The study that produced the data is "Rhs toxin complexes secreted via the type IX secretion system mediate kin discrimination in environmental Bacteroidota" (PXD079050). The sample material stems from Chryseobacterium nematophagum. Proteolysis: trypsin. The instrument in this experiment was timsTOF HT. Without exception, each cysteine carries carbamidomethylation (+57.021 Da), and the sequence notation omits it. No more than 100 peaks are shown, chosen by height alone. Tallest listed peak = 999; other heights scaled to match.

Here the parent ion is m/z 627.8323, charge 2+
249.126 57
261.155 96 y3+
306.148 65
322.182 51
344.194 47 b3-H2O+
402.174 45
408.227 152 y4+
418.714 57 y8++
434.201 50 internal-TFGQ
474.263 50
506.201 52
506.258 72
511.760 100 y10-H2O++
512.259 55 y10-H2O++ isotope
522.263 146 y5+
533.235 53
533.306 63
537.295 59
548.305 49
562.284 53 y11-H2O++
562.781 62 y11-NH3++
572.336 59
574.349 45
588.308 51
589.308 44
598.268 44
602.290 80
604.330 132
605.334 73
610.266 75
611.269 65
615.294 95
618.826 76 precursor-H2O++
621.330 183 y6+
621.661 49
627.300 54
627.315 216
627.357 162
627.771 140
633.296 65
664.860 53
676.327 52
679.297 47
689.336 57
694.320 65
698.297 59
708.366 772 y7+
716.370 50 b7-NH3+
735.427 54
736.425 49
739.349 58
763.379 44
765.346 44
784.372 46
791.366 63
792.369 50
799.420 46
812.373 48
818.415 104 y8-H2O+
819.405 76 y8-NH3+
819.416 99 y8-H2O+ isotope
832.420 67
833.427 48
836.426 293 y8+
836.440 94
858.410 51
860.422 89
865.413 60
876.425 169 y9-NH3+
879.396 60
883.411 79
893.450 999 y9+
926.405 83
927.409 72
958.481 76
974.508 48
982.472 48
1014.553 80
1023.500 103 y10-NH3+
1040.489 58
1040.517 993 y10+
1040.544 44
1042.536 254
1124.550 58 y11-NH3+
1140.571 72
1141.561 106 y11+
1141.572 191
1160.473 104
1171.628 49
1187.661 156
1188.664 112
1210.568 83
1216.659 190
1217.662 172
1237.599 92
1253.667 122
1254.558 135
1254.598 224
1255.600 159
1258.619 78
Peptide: ITFGQSVNFGGK
Confidence: confident, 99%
Not ruled out: none
PTMs: none
Calculated mass: 1253.6404 Da
Error: +7.7 ppm
Explained intensity: 44%
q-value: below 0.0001
Precursor neutral mass: 1253.650 Da
Order not shown by the fragments: G10-K12